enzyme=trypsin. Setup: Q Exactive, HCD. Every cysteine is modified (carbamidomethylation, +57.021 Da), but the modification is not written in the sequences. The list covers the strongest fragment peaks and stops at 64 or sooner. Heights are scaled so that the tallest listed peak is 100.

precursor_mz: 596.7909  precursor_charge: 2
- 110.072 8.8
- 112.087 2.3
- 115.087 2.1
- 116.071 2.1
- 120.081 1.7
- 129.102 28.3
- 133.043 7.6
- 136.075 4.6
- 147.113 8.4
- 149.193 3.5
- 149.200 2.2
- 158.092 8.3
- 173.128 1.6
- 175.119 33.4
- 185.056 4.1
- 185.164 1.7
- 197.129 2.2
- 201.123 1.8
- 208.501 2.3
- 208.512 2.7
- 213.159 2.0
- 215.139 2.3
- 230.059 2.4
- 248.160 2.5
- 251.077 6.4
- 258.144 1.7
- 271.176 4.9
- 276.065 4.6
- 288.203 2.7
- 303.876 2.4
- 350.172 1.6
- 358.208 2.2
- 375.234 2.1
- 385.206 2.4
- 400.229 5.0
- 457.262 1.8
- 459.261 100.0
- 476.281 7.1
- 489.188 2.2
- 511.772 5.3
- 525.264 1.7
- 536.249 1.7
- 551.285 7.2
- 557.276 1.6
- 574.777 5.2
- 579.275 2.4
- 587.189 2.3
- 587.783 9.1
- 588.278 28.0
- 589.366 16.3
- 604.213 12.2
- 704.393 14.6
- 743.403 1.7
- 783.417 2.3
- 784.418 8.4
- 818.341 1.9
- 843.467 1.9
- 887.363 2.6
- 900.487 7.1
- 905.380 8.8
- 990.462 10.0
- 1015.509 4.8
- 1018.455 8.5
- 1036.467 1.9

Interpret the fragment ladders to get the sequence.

A precursor at m/z 596.7909 with charge 2+ means a neutral mass of 1191.567 Da.

y series, reading in from the C-terminus, initial value water plus a proton (19.018):
y1 175.119: +156.101 = R
y2 288.203: +113.084 = L/I
y3 375.234: +87.031 = S
y4 476.281: +101.047 = T
y5 589.366: +113.085 = L/I
y6 704.393: +115.027 = D
MH+ minus the last y ion: 488.18 = an unread stretch

b series (read from the N-terminus; start 1.007, a proton):
b2 276.065: +275.058 = possibly C(+57.02) + D (order not shown)
b4 489.188: +213.123 = possibly G + R, or N + V (order not shown)
b5 604.213: +115.025 = D
b7 818.341: +214.128 = possibly L/I + T (order not shown)
b8 905.380: +87.039 = S
b9 1018.455: +113.075 = L/I
What is left from the last b ion to MH+ less water: 156.11 = R

That gives (275.058 Da)(213.123 Da)DLTSLR; these steps do not settle the rest. Read L as L or I.

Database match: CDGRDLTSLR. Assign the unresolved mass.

275.058 Da is C(cam)D, whose residues add up to 275.058.
213.123 Da is GR, whose residues add up to 213.123.
Its calculated mass is 1191.567 Da, and the precursor gives 1191.567.

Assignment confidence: confident, 99%
Ion assignments: 112.09 imm(R-NH3), 133.04 a1, 158.09 y1-NH3, 173.13 int SL-CO, 175.12 y1, 197.13 int LT-H2O, 201.12 int SL, 215.14 int LT, 271.18 y2-NH3, 276.07 b2, 288.20 y2, 358.21 y3-NH3, 375.23 y3, 459.26 y8++, 476.28 y4, 489.19 b4, 587.19 b5-NH3, 587.78 prec-H2O++, 588.28 prec-NH3++, 589.37 y5, 604.21 b5, 704.39 y6, 818.34 b7, 843.47 y7-NH3, 887.36 b8-H2O, 900.49 y8-NH3, 905.38 b8, 990.46 a9, 1015.51 y9-NH3, 1018.46 b9